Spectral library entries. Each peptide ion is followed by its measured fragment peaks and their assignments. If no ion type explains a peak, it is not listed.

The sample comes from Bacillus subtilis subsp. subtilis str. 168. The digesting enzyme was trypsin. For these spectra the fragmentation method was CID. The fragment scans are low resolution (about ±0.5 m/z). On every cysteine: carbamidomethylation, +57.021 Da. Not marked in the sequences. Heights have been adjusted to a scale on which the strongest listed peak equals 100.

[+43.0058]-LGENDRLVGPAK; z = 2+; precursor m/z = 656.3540
372.30; 12.9 y4
555.34; 4.0 b5-NH3
578.50; 12.0 y11^2+
647.77; 100.0 p-H2O^2+
740.62; 8.4 y7
923.53; 7.8 b8-NH3
940.55; 10.8 b8
941.60; 3.8 b8 isotope
1148.68; 3.4 b11-NH3
1165.72; 3.1 b11
Probability correct: 85%